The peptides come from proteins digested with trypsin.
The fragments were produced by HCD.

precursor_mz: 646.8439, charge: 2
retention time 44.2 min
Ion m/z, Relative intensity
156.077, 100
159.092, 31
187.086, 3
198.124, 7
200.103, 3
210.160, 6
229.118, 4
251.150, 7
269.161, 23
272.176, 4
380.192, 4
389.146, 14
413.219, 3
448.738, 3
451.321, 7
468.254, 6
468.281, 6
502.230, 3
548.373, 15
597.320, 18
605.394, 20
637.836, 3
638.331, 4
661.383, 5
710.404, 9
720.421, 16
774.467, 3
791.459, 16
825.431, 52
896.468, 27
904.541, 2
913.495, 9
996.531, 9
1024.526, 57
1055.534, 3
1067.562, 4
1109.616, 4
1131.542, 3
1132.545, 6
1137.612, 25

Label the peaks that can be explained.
{"y1": 156.08, "y2": 269.16, "y4": 468.25, "b1": 468.28, "b2": 597.32, "b3": 710.40, "b4": 825.43, "b5": 896.47, "b6": 1024.53, "b7": 1137.61, "y2-18": 251.15, "y3-17": 380.19, "a6": 996.53, "a7": 1109.62, "precursor-18^2": 637.84, "precursor-17^2": 638.33, "int(AQ)": 200.10, "int(LD)": 229.12}

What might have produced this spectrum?
  [+304.2071]-YELDAQLH 99%

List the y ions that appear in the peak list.
y1, y2 and y4.

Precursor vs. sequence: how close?
That is an error of 0.0 ppm, since the calculated m/z is 646.8439.

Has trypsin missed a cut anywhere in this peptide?
No missed cleavages.

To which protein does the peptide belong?
Inactive rhomboid protein 1 (Rhbdf1, Q6PIX5), residues 849 to 856.